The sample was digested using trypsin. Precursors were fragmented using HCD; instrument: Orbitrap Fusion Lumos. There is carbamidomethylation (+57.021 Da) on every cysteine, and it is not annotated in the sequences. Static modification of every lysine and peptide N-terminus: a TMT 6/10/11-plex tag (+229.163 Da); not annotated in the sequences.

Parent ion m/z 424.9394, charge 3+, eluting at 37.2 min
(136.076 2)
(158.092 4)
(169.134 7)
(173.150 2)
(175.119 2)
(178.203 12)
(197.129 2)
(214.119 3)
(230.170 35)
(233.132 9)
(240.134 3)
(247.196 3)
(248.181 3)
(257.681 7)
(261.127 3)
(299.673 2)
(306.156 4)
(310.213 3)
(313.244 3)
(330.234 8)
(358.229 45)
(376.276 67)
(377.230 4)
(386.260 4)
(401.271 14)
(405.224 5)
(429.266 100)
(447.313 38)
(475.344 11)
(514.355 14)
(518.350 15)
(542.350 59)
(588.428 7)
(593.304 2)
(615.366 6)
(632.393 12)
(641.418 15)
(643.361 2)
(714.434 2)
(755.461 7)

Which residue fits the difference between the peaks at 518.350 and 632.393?
Between the peaks lies a gap of 114.043, matching asparagine (N), for which the residue mass is 114.043.

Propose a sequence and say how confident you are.
QAIVNAAK
Assignment confidence: 99%

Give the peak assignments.
214.12 is int(VN) | 230.17 is cleaved tag | 330.23 is a1 | 358.23 is b1 | 376.28 is y1 | 401.27 is a2 | 429.27 is b2 | 447.31 is y2 | 514.36 is a3 | 518.35 is y3 | 542.35 is b3 | 615.37 is y4-17 | 632.39 is y4 | 641.42 is b4 | 714.43 is y5-17 | 755.46 is b5